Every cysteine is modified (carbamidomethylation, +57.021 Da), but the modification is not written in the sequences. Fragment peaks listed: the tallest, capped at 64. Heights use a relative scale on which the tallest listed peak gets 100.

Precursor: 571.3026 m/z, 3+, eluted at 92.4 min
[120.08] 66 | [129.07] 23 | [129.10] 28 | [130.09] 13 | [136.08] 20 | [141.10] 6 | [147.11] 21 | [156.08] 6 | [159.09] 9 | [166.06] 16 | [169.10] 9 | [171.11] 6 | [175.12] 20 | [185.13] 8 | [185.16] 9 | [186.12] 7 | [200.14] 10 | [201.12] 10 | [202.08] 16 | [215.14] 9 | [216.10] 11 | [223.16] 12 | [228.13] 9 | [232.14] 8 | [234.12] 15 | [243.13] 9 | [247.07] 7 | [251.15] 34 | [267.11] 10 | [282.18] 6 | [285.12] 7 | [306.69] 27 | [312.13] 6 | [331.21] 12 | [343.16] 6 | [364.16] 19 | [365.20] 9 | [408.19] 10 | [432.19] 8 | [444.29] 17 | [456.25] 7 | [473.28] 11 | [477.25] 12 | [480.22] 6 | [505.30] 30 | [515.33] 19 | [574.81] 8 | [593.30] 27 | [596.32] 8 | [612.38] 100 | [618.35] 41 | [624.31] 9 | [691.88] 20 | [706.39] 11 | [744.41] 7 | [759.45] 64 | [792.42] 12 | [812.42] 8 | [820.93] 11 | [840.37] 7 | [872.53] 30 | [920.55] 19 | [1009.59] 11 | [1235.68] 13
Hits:
- AGSNFPEHIFPALVGR (prob. 0.99)
Mods: none | Theoretical neutral mass: 1710.8842 Da | Intensity explained: 65% | Precursor neutral mass: 1710.886 Da | Order not fixed by the main ion series: P6-E7
Peak annotations: y(1) (175.12); y(2) (232.14); y(3) (331.21); y(4) (444.29); y(5) (515.33); y(6) (612.38); y(6)²⁺ (306.69); y(7) (759.45); y(8) (872.53); y(9) (1009.59); y(9)²⁺ (505.30); y(11) (1235.68); y(11)²⁺ (618.35); y(12)²⁺ (691.88); y(14)²⁺ (792.42); y(15)²⁺ (820.93); b(2) (129.07); b(3) (216.10); b(8) (840.37); y(15)-NH3²⁺ (812.42); b(4)-H2O (312.13); PA-CO internal (141.10); PA internal (169.10); AL internal (185.13); SN internal (202.08); HI-CO internal (223.16); HI internal (251.15); EH internal (267.11); PAL internal (282.18); PEH internal (364.16); PEHIF internal (624.31); immonium F (120.08)

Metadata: Sample: Homo sapiens. The sample: material: colon mucosal biopsy (sigmoid colon); clinical group: healthy; treatment: snap frozen; time: 0 min before stabilization; method: label-free nanoLC-MS/MS, Q Exactive Plus, positive HCD. Precursor fragmentation: HCD.